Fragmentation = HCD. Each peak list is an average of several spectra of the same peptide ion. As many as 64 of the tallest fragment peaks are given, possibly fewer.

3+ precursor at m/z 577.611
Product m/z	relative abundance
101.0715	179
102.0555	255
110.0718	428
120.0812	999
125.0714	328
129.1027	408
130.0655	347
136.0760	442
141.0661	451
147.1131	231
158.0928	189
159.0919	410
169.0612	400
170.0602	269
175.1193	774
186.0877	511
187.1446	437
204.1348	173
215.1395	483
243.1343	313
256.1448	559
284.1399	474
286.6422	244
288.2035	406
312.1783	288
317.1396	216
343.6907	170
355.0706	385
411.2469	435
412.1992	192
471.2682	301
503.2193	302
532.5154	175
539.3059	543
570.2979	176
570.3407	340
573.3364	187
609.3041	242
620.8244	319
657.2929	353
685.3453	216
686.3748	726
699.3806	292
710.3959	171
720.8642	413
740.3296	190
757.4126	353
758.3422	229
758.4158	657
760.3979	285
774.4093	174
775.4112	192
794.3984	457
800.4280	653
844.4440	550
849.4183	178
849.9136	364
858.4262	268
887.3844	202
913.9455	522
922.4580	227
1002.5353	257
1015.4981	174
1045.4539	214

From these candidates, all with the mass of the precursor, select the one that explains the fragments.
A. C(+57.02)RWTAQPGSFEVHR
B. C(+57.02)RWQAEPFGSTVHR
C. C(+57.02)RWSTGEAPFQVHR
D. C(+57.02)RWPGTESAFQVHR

The answer is D. Matched b and y ion counts: 6 for A, 5 for B, 9 for C and 14 for D.

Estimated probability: 0.99
Assignments:
imm Q: 101.07
imm E: 102.06
imm H: 110.07
imm F: 120.08
y1-NH3: 158.09
imm W: 159.09
y1: 175.12
y2: 312.18
b2: 317.14
y5²⁺: 343.69
y3: 411.25
b3: 503.22
y4: 539.31
b5: 657.29
y5: 686.37
b6-H2O: 740.33
y6: 757.41
b6: 758.34
y7: 844.44
b7: 887.38
b9: 1045.45